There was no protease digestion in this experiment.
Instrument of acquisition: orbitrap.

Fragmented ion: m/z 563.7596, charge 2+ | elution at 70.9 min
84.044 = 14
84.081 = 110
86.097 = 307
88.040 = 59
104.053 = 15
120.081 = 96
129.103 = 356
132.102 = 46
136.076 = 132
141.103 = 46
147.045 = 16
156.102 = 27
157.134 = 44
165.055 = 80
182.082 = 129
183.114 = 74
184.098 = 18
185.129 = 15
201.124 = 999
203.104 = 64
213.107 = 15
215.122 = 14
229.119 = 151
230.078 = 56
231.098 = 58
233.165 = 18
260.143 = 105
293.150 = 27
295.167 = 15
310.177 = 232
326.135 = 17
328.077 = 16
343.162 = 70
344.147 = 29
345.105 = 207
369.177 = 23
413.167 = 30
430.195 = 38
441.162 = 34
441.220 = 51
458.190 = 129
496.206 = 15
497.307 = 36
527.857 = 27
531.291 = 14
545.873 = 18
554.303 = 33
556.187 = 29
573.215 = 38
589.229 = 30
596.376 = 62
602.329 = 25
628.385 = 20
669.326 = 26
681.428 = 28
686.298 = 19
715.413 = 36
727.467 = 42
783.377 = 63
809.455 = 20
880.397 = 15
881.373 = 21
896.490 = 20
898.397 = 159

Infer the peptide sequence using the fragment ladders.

The neutral mass of the precursor (m/z 563.7596, 2+) is 1125.505 Da.

We read the y series from the C-terminus, starting from water plus a proton (19.018):
y1 182.082: +163.064 = Y
y2 310.177: +128.095 = K
y3 441.220: +131.043 = M
y4 554.303: +113.083 = L/I
y5 669.326: +115.023 = D
y6 783.377: +114.051 = N
y7 898.397: +115.020 = D
From the last y ion to the whole peptide (MH+): 228.11 = possibly D + L/I, or E + V (order not shown)

b series, N-terminal residue first, counted from a proton (1.007):
b2 229.119: +228.112 = possibly D + L/I, or E + V, or M + P (order not shown)
b3 344.147: +115.028 = D
b4 458.190: +114.043 = N
b5 573.215: +115.025 = D
b6 686.298: +113.083 = L/I
Subtracting water and the last b ion from MH+: 422.20 = a stretch that the mass alone does not identify

From these steps alone: (228.112 Da)DNDLMKY. L stands for leucine or isoleucine, which have the same mass.

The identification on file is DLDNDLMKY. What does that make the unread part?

The gap of 228.112 is DL, calculated 228.111.
The peptide's calculated mass is 1125.501 Da.

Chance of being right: 0.99
Peak annotations: y1 at 182.082 | y2 at 310.177 | y3 at 441.220 | y4 at 554.303 | y5 at 669.326 | y6 at 783.377 | y7 at 898.397 | b2 at 229.119 | b3 at 344.147 | b4 at 458.190 | b5 at 573.215 | b6 at 686.298 | y2-17 at 293.150 | y7-18 at 880.397 | y7-17 at 881.373 | b3-18 at 326.135 | b4-17 at 441.162 | b5-17 at 556.187 | a1 at 88.040 | a2 at 201.124 | a4 at 430.195 | internal DN at 230.078 | internal MK at 260.143 | internal LDN at 343.162 | internal DND at 345.105 | immonium K-17 at 84.081 | immonium L/I at 86.097 | immonium M at 104.053 | immonium Y at 136.076